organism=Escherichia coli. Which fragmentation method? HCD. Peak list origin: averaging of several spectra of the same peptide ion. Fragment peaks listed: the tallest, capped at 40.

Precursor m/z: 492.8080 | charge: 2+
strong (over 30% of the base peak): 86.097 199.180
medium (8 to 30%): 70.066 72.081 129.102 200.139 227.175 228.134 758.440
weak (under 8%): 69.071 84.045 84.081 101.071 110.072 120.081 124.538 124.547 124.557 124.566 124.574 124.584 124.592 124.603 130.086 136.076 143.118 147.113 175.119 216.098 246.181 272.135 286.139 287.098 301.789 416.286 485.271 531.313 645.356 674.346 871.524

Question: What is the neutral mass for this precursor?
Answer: In daltons, 983.601, from (m/z − 1.00728) × 2.

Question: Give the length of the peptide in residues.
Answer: The peptide has 9 residues.

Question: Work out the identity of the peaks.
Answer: 72.081 (imm(V)), 84.081 (imm(K-NH3)), 86.097 (imm(L/I)), 129.102 (y1-H2O+), 130.086 (y1-NH3+), 147.113 (y1+), 199.180 (a2+), 200.139 (int IN-CO), 227.175 (b2+), 228.134 (int IN), 246.181 (y2+), 286.139 (int DGI), 287.098 (int NDG), 416.286 (y4+), 531.313 (y5+), 645.356 (y6+), 758.440 (y7+), 871.524 (y8+)

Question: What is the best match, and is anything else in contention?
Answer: ILINDGIVK (0.99)

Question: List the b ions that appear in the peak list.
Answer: b2.

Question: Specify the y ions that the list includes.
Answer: y1, y2, y4, y5, y6, y7 and y8.